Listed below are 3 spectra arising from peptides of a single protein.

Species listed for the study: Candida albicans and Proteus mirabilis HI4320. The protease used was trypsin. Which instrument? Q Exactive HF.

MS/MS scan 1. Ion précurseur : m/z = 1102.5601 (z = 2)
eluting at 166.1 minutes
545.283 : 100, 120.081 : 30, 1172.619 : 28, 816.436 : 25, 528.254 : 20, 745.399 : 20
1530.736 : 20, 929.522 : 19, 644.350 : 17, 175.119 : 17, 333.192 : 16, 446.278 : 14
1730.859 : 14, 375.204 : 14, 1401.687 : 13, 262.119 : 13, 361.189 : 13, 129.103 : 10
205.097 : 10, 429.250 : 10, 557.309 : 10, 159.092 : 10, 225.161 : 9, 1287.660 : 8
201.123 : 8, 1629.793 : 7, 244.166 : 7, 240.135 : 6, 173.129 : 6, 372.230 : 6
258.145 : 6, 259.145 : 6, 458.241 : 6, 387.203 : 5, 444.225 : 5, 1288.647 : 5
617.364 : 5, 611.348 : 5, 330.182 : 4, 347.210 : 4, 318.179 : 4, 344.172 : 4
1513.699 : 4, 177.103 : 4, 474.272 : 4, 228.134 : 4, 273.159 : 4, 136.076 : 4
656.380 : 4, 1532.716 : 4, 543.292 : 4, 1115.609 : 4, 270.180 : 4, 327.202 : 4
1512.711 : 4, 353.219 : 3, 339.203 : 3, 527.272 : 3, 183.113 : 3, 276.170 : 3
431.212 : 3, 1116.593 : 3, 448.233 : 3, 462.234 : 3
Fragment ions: 175.119 y1 +R, 448.233 y3 +SW, 545.283 y4 +P, 644.350 y5 +V, 745.399 y6 +T, 816.436 y7 +A, 929.522 y8 +L, 1115.609 y9 +W, 1172.619 y10 +G, 1287.660 y11 +D, 1401.687 y12 +N, 1530.736 y13 +E, 1629.793 y14 +V, 1730.859 y15 +T, 318.179 b3 +LGF, 375.204 b4 +G, 474.272 b5 +V, 344.172 y2-NH3, 527.272 y4-H2O, 528.254 y4-NH3, 1512.711 y13-H2O, 1513.699 y13-NH3, 557.309 b6-H2O, 656.380 b7-H2O, 347.210 a4, 446.278 a5, 173.129 internal-VT-CO, 177.103 internal-GF-CO, 183.113 internal-VT-H2O, 201.123 internal-VT, 205.097 internal-GF, 240.135 internal-GVT-H2O, 258.145 internal-GVT, 262.119 internal-GFG, 361.189 internal-GFGV, 120.081 F immonium, 159.092 W immonium
Hits:
1. LGFGVTVENDGWLATVPSWR: 99%

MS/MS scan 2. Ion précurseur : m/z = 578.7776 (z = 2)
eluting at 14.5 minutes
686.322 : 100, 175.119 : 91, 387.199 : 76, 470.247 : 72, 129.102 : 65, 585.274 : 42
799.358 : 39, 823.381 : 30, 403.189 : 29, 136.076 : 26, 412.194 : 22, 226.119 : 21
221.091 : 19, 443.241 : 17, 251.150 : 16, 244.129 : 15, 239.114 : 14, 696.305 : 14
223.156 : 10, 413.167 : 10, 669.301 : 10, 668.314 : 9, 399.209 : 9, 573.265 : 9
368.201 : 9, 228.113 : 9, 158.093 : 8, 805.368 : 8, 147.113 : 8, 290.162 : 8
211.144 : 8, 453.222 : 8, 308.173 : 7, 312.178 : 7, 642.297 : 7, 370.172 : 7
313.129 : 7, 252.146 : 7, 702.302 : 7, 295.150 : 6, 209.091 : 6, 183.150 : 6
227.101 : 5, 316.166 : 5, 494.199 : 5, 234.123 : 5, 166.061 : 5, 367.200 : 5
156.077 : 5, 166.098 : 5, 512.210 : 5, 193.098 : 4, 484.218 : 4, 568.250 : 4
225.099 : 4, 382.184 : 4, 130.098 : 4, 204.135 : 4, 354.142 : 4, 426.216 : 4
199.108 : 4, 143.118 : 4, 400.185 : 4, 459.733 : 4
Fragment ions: 175.119 y1 +R, 312.178 y2 +H, 399.209 y3 +S, 470.247 y4 +A, 585.274 y5 +D, 686.322 y6 +T, 823.381 y7 +H, 412.194 y7 2+, 221.091 b2 +YG, 158.093 y1-NH3, 295.150 y2-NH3, 382.184 y3-NH3, 568.250 y5-NH3, 668.314 y6-H2O, 805.368 y7-H2O, 403.189 y7-H2O 2+, 459.733 y8-H2O 2+, 316.166 b3-H2O, 453.222 b4-H2O, 669.301 b6-H2O, 193.098 a2, 223.156 internal-LH-CO, 225.099 internal-SH, 239.114 internal-HT, 251.150 internal-LH, 308.173 internal-GLH, 354.142 internal-HTD, 136.076 Y immonium
Hits:
1. YGLHTDASHR: 99%

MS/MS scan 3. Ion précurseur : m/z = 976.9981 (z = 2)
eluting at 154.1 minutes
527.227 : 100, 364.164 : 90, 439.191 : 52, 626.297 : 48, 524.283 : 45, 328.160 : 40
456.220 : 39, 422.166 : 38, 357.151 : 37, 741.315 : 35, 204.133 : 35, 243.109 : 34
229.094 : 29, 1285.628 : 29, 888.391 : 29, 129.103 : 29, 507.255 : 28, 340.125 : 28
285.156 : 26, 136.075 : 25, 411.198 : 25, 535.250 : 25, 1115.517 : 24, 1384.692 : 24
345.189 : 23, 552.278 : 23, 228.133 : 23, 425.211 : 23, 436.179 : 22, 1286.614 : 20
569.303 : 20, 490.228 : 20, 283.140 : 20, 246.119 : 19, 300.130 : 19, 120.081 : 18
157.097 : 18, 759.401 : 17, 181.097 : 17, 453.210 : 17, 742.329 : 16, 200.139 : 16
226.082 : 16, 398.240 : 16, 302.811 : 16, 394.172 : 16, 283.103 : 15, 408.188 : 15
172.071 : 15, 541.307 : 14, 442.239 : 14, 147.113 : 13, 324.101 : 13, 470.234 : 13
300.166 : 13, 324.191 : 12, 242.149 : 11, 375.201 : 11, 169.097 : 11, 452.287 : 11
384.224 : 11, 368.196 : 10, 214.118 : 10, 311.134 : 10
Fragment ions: 147.113 y1 +K, 204.133 y2 +G, 364.164 y3 +C(+57.02), 527.227 y4 +Y, 626.297 y5 +V, 888.391 y7 +FD, 1115.517 y9 +NL, 1285.628 y11 +GI, 1384.692 y12 +V, 157.097 b2 +VG, 214.118 b3 +G, 328.160 b4 +N, 456.220 b5 +Q, 569.303 b6 +I, 311.134 b4-NH3, 439.191 b5-NH3, 552.278 b6-NH3, 129.103 a2, 300.166 a4, 541.307 a6, 172.071 internal-GN, 200.139 internal-IN-CO, 228.133 internal-IN, 229.094 internal-GGN, 242.149 internal-QI, 243.109 internal-NQ, 285.156 internal-GIN, 300.130 internal-GNQ, 324.101 internal-YC(+57.02), 357.151 internal-GGNQ, 375.201 internal-NLF, 384.224 internal-VGIN, 398.240 internal-QIVG, 490.228 internal-NLFD, 120.081 F immonium, 136.075 Y immonium
Hits:
1. VGGNQIVGINLFDVYC(+57.02)GK: 99%

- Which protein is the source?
  Phenylalanine--tRNA ligase beta subunit (pheT, B4ETL1, Proteus mirabilis).

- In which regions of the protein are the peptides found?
  YGLHTDASHR (350-359), LGFGVTVENDGWLATVPSWR (433-452), VGGNQIVGINLFDVYCGK (730-747).

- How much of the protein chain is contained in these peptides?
  Coverage: 48 of 795 residues, 6%.